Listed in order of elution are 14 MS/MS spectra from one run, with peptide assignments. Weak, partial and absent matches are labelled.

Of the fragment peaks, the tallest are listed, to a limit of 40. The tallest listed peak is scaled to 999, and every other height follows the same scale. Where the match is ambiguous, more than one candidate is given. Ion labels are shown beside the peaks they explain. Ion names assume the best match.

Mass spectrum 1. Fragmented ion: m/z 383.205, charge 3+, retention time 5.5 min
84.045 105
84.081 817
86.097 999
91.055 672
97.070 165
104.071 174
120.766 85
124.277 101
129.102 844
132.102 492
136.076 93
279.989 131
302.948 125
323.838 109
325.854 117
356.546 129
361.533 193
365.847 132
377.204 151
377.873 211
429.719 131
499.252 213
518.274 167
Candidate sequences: no peptide assigned
Precursor neutral mass: 1146.593 Da

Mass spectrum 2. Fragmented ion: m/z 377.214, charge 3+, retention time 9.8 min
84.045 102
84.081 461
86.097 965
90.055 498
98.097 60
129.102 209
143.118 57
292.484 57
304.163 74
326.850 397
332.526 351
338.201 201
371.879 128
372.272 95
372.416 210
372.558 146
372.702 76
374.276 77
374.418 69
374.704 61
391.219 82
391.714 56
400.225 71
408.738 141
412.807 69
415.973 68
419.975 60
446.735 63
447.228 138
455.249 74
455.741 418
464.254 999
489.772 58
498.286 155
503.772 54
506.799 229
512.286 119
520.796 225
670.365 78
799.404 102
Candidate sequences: no reliable match
Precursor neutral mass: 1128.620 Da

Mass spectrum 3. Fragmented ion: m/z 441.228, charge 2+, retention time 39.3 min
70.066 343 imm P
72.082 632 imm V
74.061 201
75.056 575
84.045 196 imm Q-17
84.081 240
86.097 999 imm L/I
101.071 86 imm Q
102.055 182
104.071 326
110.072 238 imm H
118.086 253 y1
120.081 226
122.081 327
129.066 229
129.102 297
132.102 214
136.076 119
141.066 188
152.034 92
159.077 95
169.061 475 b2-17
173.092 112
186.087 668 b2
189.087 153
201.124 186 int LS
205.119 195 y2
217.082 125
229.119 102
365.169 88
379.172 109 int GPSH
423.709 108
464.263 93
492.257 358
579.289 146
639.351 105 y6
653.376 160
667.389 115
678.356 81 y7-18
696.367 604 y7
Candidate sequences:
1. GQGPSHLSV - 80%
Precursor neutral mass: 880.441 Da

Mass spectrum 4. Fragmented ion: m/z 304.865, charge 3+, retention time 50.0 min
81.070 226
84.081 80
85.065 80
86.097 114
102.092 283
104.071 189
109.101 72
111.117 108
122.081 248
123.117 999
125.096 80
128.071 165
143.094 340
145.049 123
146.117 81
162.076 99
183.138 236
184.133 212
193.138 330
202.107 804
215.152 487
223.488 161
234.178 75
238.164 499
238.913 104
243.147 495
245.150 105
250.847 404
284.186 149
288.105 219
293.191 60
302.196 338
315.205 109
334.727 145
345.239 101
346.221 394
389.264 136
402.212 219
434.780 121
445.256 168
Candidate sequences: no peptide assigned
Precursor neutral mass: 911.573 Da

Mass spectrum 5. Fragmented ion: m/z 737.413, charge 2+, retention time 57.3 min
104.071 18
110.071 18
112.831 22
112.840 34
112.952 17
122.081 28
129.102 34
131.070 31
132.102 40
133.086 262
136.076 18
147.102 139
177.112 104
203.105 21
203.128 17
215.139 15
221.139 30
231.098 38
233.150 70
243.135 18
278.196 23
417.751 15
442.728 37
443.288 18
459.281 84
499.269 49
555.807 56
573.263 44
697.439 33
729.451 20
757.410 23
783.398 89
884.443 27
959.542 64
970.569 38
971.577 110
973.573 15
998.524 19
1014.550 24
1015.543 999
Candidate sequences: unidentified
Precursor neutral mass: 1472.811 Da

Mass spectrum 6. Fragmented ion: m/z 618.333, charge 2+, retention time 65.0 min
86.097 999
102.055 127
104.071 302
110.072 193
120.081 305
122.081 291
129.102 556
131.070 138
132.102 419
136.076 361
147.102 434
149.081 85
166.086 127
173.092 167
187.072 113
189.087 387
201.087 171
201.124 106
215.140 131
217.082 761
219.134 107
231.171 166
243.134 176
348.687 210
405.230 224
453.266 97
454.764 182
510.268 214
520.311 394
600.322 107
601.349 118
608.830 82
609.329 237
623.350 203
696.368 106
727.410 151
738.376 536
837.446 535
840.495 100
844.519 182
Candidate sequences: none found
Precursor neutral mass: 1234.651 Da

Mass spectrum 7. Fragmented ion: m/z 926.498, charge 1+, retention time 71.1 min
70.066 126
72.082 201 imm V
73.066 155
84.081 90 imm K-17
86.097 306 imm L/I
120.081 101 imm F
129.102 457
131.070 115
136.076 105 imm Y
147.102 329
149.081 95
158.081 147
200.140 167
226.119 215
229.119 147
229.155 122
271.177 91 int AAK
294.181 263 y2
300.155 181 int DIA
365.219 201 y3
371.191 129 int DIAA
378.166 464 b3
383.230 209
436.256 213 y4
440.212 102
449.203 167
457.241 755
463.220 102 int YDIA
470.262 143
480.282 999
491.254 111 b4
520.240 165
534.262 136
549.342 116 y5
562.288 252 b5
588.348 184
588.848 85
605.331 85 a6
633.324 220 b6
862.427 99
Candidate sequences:
1. VYDIAAKF - 90%
Formula: C45H67N9O12
Monoisotopic mass: 925.4909 Da
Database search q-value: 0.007
Organism: Homo sapiens
Precursor neutral mass: 925.491 Da

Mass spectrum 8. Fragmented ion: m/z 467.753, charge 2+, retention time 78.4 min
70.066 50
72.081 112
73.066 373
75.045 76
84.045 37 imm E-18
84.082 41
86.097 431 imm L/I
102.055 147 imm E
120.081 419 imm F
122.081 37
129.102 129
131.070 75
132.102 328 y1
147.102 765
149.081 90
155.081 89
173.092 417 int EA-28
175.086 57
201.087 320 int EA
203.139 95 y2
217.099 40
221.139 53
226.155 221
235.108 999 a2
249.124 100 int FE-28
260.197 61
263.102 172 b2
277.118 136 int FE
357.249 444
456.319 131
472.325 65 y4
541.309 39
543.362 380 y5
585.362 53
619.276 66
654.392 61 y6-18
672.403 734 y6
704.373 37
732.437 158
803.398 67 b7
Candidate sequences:
1. DFEARIAL - 98%
Formula: C42H67N11O13
Monoisotopic mass: 933.4920 Da
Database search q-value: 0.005
Organism: Homo sapiens
Precursor neutral mass: 933.491 Da

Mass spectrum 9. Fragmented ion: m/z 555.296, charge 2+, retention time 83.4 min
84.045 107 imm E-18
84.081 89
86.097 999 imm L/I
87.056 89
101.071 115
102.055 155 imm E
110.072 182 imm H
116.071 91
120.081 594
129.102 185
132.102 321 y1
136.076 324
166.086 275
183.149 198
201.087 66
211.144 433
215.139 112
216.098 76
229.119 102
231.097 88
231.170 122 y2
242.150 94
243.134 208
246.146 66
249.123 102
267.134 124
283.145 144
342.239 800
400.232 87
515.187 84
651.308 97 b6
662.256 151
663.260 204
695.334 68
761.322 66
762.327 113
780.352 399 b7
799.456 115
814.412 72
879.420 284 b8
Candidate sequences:
1. HEGDLVEVVL - 75%
Precursor neutral mass: 1108.577 Da

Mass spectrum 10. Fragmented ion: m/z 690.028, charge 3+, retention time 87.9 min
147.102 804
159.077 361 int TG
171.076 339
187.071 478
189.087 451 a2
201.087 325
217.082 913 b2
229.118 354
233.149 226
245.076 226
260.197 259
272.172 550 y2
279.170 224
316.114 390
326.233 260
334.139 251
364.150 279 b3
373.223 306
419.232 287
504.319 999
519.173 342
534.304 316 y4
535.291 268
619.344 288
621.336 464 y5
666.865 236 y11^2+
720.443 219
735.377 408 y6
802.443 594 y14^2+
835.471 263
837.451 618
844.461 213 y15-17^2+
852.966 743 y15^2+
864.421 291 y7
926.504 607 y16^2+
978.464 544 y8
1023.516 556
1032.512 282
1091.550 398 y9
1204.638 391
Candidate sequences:
1. TDFTGTIKLLNENSYVPR - 99%
Formula: C92H146N24O30
Monoisotopic mass: 2067.0637 Da
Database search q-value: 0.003
Organism: Homo sapiens
Precursor neutral mass: 2067.062 Da

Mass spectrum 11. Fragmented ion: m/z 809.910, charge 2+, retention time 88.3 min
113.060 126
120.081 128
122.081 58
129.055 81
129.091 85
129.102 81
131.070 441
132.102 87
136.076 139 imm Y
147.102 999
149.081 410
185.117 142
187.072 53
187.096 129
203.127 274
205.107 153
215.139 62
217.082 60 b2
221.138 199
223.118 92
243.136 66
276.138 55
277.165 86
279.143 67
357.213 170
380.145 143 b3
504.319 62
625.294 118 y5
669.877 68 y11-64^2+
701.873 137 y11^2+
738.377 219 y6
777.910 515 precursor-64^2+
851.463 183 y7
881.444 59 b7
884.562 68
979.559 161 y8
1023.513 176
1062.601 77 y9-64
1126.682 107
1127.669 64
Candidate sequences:
1. TDYLM[Oxidation]KILTERGY - 99%
Formula: C72H115N17O23S
Monoisotopic mass: 1617.8072 Da
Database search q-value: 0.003
Precursor neutral mass: 1617.805 Da

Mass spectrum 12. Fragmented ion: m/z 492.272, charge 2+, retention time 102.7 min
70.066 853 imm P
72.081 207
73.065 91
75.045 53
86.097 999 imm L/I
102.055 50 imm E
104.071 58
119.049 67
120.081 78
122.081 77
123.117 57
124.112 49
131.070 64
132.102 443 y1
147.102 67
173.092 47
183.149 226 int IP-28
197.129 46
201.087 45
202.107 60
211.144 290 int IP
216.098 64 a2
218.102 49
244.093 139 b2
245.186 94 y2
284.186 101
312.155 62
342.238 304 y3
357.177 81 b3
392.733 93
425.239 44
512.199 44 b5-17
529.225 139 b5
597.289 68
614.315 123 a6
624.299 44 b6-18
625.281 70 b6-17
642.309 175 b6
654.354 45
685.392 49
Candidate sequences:
1. NELDGIPLI - 95%
Formula: C44H74N10O15
Monoisotopic mass: 982.5335 Da
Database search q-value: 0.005
Organism: Homo sapiens
Precursor neutral mass: 982.529 Da

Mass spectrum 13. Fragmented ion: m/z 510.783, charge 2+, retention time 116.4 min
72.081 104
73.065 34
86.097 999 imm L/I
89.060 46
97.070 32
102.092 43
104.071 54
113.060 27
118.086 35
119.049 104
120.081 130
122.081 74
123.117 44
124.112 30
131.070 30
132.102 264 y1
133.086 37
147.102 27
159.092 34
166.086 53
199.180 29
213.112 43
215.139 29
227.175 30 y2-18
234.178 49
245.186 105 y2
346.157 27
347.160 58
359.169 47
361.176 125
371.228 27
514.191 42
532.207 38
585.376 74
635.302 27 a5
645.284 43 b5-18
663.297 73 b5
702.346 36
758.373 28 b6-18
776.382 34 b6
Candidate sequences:
1. YLQEEILI - 65%
2. GSFIEEIII - 10%
3. LEGDTFLLL - 5%
The evidence is split between these peptides.
Precursor neutral mass: 1019.551 Da

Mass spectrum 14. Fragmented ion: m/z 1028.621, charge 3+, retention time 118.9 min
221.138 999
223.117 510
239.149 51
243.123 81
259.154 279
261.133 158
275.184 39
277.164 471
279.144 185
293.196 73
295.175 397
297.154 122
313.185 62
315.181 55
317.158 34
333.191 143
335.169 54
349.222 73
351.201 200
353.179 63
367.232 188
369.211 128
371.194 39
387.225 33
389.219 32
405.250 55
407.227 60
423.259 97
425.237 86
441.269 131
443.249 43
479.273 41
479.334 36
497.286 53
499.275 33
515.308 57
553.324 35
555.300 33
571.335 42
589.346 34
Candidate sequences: none found
Precursor neutral mass: 3082.841 Da

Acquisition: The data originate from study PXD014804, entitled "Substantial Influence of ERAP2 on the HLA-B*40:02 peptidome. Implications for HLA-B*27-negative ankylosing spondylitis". Sample: Homo sapiens. The sample: strain: HMy2.C1R transfected with HLA-B*40:02; material: B lymphoblastoid cells; extract: HLA class I-bound peptides (W6/32 immunoaffinity, acid elution). No enzymatic digestion preceded the measurement of these peptides. Acquisition: HCD on Q Exactive.